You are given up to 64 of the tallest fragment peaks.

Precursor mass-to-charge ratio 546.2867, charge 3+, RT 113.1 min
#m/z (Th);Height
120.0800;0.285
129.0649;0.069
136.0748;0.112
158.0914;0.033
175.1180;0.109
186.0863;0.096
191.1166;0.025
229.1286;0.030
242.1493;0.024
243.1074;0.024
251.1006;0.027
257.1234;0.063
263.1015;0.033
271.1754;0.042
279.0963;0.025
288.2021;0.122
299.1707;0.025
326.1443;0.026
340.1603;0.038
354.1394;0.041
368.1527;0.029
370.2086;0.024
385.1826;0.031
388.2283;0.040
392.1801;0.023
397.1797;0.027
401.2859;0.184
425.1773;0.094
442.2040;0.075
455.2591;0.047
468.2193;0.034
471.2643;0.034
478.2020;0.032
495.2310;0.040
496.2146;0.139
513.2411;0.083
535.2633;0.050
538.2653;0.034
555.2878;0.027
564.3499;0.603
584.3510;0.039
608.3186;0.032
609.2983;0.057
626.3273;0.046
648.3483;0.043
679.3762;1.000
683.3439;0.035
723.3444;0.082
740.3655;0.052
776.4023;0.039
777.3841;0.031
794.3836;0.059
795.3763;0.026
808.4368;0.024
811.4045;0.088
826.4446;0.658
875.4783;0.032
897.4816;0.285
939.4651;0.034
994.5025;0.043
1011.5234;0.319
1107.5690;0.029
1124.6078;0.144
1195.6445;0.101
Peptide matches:
#1 GAGANAALNAFDYIIR (prob. 99%)
Mods: none | Elemental formula: C73H113N21O22 | Calculated mass: 1635.8369 Da | Precursor mass error: +0.8 ppm | Share of listed intensity explained: 87% | Protein's organism: Staphylococcus aureus | Peptide ends: one end was not made by the enzyme
Marked peaks:
m/z 175.1180: y1
m/z 288.2021: y2
m/z 401.2859: y3
m/z 564.3499: y4
m/z 679.3762: y5
m/z 826.4446: y6
m/z 897.4816: y7
m/z 1011.5234: y8
m/z 1124.6078: y9
m/z 1195.6445: y10
m/z 129.0649: b2
m/z 186.0863: b3
m/z 257.1234: b4
m/z 442.2040: b6
m/z 513.2411: b7
m/z 626.3273: b8
m/z 740.3655: b9
m/z 811.4045: b10
m/z 271.1754: y2-17
m/z 808.4368: y6-18
m/z 994.5025: y8-17
m/z 354.1394: b5-17
m/z 425.1773: b6-17
m/z 495.2310: b7-18
m/z 496.2146: b7-17
m/z 608.3186: b8-18
m/z 609.2983: b8-17
m/z 723.3444: b9-17
m/z 794.3836: b10-17
m/z 158.0914: a3
m/z 229.1286: a4
m/z 243.1074: internal GAN
m/z 251.1006: internal DY-28
m/z 263.1015: internal FD
m/z 279.0963: internal DY
m/z 299.1707: internal ALN
m/z 370.2086: internal NAAL
m/z 392.1801: internal DYI
m/z 120.0800: immonium F
m/z 136.0748: immonium Y

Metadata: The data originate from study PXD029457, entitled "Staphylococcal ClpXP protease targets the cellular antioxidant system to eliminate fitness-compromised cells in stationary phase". The sample originates from Staphylococcus aureus. The protein sample was treated with trypsin for digestion. Instrument = Orbitrap Fusion Lumos.